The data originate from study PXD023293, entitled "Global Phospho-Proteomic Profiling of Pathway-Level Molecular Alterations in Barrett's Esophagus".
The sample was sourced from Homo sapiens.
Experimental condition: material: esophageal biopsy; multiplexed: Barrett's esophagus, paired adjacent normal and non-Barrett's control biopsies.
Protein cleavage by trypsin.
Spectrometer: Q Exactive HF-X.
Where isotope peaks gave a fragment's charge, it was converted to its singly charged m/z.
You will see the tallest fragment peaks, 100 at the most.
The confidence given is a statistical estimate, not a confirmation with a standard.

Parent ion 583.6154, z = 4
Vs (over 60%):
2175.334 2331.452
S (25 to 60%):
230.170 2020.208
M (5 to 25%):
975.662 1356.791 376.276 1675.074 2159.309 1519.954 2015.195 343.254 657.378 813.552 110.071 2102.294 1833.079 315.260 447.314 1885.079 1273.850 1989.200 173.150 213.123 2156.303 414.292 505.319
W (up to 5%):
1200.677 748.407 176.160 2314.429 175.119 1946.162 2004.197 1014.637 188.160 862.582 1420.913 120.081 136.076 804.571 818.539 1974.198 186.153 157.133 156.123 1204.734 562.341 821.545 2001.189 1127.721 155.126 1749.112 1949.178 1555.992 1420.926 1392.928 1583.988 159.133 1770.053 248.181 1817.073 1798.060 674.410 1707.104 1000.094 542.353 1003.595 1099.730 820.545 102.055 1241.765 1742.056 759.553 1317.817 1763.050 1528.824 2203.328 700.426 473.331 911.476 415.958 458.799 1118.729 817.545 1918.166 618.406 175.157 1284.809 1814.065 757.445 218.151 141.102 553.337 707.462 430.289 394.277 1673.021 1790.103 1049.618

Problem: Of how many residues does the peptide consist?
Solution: Length: 12 residues.

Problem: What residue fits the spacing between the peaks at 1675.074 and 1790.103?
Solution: The interval measures 115.029 and matches aspartate (D), residue mass 115.027.

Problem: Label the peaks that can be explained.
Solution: 102.055 E immonium, 230.170 whole tag, 315.260 a1+, 343.254 b1+, 376.276 y1+, 414.292 b2+, 505.319 y2+, 542.353 b3+, 657.378 b4+, 862.582 y3+, 975.662 y4+, 1014.637 b5+, 1099.730 a6+, 1127.721 b6+, 1204.734 y6+, 1241.765 b7+, 1317.817 y7+, 1356.791 b8+, 1675.074 y8+, 1790.103 y9+, 1918.166 y10+, 1989.200 y11+, 2331.452 precursor+

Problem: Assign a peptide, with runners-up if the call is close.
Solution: (tmt)-IAQDK(tmt)LNDIK(tmt)EK(tmt) (almost certain, 99%)

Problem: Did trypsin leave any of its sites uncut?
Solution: Missed cleavages: 2; C-terminal to K5 and K10.

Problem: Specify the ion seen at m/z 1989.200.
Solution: The peak at m/z 1989.200 is y11+: the last 11 residues (AQDKLNDIKEK), charge 1+.

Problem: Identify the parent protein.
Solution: DNA repair protein RAD50 (RAD50, Q92878), residues 939 to 950.